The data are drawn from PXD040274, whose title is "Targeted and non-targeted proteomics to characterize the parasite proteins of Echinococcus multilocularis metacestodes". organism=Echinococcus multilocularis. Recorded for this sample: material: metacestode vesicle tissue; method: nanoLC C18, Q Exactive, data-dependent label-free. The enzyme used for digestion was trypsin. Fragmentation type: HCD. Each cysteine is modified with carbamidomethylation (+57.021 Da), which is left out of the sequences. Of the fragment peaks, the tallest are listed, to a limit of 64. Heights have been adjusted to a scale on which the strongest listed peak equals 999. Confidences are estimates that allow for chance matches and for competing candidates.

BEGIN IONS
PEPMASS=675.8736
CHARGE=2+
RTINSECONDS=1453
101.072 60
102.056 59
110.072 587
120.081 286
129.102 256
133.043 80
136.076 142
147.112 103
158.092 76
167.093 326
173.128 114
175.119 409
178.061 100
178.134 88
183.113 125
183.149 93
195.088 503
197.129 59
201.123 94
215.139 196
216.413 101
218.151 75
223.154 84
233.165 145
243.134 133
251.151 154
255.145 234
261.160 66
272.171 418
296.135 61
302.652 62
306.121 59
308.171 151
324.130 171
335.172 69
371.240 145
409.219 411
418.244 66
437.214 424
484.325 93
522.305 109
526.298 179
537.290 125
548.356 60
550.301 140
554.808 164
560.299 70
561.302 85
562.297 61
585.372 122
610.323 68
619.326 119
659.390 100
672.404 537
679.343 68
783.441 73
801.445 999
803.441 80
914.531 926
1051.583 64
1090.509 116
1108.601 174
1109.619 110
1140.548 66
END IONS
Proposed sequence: IEGHLESTIVPR [0.99]
Mods: none; Molecular formula: C59H99N17O19; Share of listed intensity explained: 73%; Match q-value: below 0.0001; Species: Echinococcus multilocularis; Neutral mass: 1349.733 Da
Identified fragments: y7 = 801.45, y8 = 914.53, immonium H = 110.07, y6 = 672.40, int. GH = 195.09, b4 = 437.21, y2 = 272.17, a4 = 409.22, y1 = 175.12, int. GH-CO = 167.09, y2-NH3 = 255.15, a2 = 215.14, y9²⁺ = 526.30, y10 = 1108.60, int. EGH = 324.13, y10²⁺ = 554.81, int. HL = 251.15, int. GHL = 308.17, y3 = 371.24, b5 = 550.30, b2 = 243.13, y5 = 585.37, y11²⁺ = 619.33, a5 = 522.31, y4 = 484.33, int. HL-CO = 223.15, y1-NH3 = 158.09, y7-H2O = 783.44, b6 = 679.34, y11-H2O²⁺ = 610.32, y9 = 1051.58, int. EGH-H2O = 306.12, int. VP = 197.13, immonium E = 102.06